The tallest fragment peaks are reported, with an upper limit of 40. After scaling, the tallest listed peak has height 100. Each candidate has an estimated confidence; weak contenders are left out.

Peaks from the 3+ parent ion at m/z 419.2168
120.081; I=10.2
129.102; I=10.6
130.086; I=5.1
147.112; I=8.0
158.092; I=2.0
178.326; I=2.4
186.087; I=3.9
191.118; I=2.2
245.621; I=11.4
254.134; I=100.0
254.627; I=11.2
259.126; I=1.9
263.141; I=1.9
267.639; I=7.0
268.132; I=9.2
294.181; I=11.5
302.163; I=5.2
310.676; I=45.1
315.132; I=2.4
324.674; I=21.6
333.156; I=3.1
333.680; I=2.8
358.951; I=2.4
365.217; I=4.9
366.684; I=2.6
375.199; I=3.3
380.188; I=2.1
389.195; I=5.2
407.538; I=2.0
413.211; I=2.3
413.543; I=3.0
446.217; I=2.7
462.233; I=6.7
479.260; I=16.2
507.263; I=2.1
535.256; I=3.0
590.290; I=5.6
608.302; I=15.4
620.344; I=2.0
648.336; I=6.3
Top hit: KRPELENAFK + an aluminium ion in place of three protons (+23.958 Da) (site open)
Chance of being right: 90%
Annotated peaks: 120.081 is immonium F, 129.102 is y1-H2O, 130.086 is y1-NH3, 147.112 is y1, 259.126 is b4-H2O²⁺, 268.132 is b4²⁺, 294.181 is y2, 315.132 is internal-ENA, 324.674 is b5²⁺, 333.156 is internal-NAF, 365.217 is y3, 380.188 is b6-H2O²⁺, 389.195 is b6²⁺, 413.211 is parent-H2O³⁺, 413.543 is parent-NH3³⁺, 446.217 is b7²⁺, 462.233 is y4-NH3, 479.260 is y4, 507.263 is a4, 535.256 is b4, 590.290 is y5-H2O, 608.302 is y5, 620.344 is a5, 648.336 is b5

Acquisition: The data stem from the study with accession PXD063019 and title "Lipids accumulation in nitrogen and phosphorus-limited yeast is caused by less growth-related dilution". Organisms in this study: Yarrowia lipolytica and Rhodotorula toruloides. Sample conditions: strain: IFO0880; material: cells; method: label-free data-dependent acquisition, Orbitrap Fusion Lumos. Enzyme: trypsin. Fragmentation type: HCD.